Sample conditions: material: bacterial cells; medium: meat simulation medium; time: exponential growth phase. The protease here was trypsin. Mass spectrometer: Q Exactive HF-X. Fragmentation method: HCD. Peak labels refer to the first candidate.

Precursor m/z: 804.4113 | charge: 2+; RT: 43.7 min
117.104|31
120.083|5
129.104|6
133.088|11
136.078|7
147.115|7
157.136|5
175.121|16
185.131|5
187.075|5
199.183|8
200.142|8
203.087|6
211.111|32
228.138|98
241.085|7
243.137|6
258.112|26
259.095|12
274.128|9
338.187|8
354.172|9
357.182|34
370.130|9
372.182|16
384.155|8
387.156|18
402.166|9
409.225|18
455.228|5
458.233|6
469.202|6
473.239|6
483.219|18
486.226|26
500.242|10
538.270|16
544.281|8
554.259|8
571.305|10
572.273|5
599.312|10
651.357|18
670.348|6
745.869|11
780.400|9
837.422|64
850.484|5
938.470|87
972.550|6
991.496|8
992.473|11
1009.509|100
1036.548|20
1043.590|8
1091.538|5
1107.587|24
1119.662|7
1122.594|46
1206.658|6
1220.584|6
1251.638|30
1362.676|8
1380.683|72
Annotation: [(175.121, "y1"), (338.187, "y2"), (409.225, "y3"), (538.270, "y4"), (651.357, "y5"), (780.400, "y6"), (837.422, "y7"), (938.470, "y8"), (1009.509, "y9"), (1122.594, "y10"), (1251.638, "y11"), (1380.683, "y12"), (228.138, "b2"), (357.182, "b3"), (486.226, "b4"), (599.312, "b5"), (670.348, "b6"), (991.496, "y9-H2O"), (992.473, "y9-NH3"), (1362.676, "y12-H2O"), (745.869, "y13-H2O(2+)"), (211.111, "b2-NH3"), (469.202, "b4-NH3"), (200.142, "a2"), (458.233, "a4"), (157.136, "LA-CO internal"), (185.131, "LA internal"), (187.075, "GE internal"), (241.085, "EE-H2O internal"), (243.137, "EL internal"), (258.112, "QE internal"), (259.095, "EE internal"), (354.172, "EEL-H2O internal"), (372.182, "EEL internal"), (387.156, "QEE internal"), (500.242, "QEEL internal"), (136.078, "Y immonium")]
Possible identities:
  VQEELATGEIEAYR	0.99
Modified residues: none
Precursor error: +15.0 ppm
Source protein: Small ribosomal subunit biogenesis GTPase RsgA (rsgA, A0AAW8RBS1)
Position in protein: 266-279
Taxon: Carnobacterium divergens
Measured neutral mass: 1606.808 Da